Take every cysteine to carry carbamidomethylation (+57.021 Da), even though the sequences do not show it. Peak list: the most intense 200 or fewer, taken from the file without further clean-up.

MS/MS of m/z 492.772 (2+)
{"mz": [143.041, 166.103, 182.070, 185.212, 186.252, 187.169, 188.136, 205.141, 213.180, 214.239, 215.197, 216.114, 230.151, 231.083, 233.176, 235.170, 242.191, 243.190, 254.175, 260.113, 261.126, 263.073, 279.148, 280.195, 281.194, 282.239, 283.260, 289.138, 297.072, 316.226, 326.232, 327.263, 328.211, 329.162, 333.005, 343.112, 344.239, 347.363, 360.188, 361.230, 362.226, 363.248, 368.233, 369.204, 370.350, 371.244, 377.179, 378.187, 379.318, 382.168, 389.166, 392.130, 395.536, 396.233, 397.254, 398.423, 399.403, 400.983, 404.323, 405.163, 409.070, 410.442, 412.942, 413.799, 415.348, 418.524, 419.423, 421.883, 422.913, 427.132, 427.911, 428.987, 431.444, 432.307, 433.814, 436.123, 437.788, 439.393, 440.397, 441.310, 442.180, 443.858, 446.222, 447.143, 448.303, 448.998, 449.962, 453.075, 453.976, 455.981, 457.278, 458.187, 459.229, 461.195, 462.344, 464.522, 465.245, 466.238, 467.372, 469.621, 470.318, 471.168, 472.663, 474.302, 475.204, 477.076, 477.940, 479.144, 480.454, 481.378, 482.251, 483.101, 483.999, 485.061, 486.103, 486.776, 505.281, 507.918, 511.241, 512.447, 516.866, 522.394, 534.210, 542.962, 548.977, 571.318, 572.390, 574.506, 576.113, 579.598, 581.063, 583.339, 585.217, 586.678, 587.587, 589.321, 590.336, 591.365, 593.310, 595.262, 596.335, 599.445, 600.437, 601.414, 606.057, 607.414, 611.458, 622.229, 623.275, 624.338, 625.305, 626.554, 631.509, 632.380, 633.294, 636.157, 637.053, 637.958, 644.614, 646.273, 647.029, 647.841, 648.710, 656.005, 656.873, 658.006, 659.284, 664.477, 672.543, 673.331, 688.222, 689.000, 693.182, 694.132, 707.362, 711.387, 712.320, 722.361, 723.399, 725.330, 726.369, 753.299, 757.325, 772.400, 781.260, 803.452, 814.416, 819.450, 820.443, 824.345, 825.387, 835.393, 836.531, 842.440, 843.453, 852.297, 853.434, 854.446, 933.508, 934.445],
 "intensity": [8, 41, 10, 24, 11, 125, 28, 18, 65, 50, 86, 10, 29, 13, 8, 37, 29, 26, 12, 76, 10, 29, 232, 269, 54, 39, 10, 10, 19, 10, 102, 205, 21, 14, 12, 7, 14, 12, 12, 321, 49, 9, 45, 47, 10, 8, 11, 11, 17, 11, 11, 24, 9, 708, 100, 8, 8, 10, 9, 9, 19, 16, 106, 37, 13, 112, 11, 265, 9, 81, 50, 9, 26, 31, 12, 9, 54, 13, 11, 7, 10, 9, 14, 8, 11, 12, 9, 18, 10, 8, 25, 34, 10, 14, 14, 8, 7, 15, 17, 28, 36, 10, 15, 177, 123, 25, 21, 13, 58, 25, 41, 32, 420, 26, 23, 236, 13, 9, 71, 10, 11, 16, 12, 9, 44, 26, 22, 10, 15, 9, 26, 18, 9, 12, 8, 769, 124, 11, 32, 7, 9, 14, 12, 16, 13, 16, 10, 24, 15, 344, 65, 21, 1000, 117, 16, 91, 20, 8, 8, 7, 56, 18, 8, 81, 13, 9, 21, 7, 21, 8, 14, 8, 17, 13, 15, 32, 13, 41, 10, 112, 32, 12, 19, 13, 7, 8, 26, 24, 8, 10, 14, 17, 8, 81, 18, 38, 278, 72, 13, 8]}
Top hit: AAPGVDLTQL
Conf.: high
Lower-ranked matches: -
Calculated monoisotopic mass: 983.5288 Da | Protein: Keratin, type I cytoskeletal 10 (KRT10, P13645) | Precursor neutral mass: 983.529 Da | Specificity: one end was not made by the enzyme | Stretches of unproven order: P3-V5, T8-Q9
Peak identities:
* 279.148 = b4-H2O
* 368.233 = a5
* 396.233 = b5
* 457.278 = y4-NH3
* 474.302 = y4
* 511.241 = b6
* 571.318 = y5-H2O
* 589.321 = y5
* 596.335 = a7
* 624.338 = b7
* 707.362 = b8-H2O
* 842.440 = y8
* 843.453 = y8+i
* 853.434 = b9
* 854.446 = b9+i

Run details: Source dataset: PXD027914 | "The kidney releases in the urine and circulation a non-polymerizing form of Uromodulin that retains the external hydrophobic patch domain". The sample was sourced from Homo sapiens. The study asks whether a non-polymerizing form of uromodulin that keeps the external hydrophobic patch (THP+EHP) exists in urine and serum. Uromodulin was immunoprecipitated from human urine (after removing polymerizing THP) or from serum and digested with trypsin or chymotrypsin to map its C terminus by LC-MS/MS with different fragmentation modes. Recorded for this sample: method: Orbitrap Fusion Lumos, chymotrypsin digest, CID. Proteolytic enzyme: chymotrypsin. Precursors were fragmented using CID.